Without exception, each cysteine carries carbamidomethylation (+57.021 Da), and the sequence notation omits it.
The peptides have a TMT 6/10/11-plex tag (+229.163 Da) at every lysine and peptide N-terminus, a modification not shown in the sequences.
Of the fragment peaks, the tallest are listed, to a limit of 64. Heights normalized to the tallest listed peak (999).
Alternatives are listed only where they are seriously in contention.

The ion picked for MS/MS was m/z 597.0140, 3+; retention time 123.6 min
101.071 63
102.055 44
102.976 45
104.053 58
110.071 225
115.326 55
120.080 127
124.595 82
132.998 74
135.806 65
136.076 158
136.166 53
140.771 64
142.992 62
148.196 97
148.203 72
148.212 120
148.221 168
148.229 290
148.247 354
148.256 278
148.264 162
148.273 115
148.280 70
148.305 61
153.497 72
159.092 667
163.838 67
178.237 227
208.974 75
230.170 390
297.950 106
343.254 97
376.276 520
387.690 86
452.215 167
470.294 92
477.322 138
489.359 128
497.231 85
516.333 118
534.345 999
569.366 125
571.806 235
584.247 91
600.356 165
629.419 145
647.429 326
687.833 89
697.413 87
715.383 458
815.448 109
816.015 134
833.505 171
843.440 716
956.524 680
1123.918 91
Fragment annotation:
* 101.071 = Imm-Q
* 102.055 = Imm-E
* 159.092 = Imm-W
* 230.170 = cleaved tag
* 343.254 = b1
* 376.276 = y1
* 477.322 = y2
* 516.333 = y3-H2O
* 534.345 = y3
* 600.356 = b3
* 629.419 = y4-H2O
* 647.429 = y4
* 715.383 = b4
* 815.448 = a5
* 833.505 = y5
* 843.440 = b5
* 956.524 = b6
Hits:
1. LEQDQLWIGTK (near certain, 99%)
Molecular formula: C76[13C]8H135N17[15N]2O23 | Monoisotopic mass: 1788.0187 Da | Explained intensity: 55% | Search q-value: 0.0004 | Protein's organism: Felis catus | Precursor neutral mass: 1788.020 Da | Order taken from the database: E2-Q3

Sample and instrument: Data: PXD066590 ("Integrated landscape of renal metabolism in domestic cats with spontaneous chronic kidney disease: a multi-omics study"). Taxonomy: Felis catus. Conditions of this sample: material: kidney medulla. Proteolysis: trypsin. The peptides were measured on Orbitrap Fusion Lumos.